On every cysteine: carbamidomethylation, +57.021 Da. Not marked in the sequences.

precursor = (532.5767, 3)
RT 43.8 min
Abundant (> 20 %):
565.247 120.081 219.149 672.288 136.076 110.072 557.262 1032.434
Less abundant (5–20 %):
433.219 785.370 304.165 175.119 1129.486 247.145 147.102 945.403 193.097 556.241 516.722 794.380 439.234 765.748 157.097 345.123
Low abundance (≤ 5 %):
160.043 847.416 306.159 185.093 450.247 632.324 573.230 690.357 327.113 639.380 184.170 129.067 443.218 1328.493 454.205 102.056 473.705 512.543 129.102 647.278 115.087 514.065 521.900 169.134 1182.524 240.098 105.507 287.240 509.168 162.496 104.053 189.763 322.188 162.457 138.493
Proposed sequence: VFGYPSCLN[Deamidated]NHMR
Confidence: 0.98
Chemical formula: C69H102N20O20S2 | Precursor error: +3.9 ppm | Share of listed intensity explained: 77% | Organism: Homo sapiens | Order taken from the database: V1-F2
Explained peaks: 565.25 (y9^2), 120.08 (immonium F), 219.15 (a2), 672.29 (y5), 136.08 (immonium Y), 110.07 (immonium H), 557.26 (y4), 1032.43 (y8), 785.37 (y6), 304.17 (b3), 175.12 (y1), 1129.49 (y9), 247.15 (b2), 945.40 (y7), 556.24 (y9-H2O^2), 516.72 (y8^2), 157.10 (internal PS-CO), 345.12 (internal PSC), 306.16 (y2), 185.09 (internal PS), 573.23 (internal PSCLN[Deamidated]), 327.11 (internal PSC-H2O), 443.22 (y3), 104.05 (immonium M)

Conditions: Species: Homo sapiens. Sample details: strain: U2OS; material: cells; method: Q Exactive HF; fraction: F4. The enzyme used for digestion was trypsin. Fragmentation used: HCD.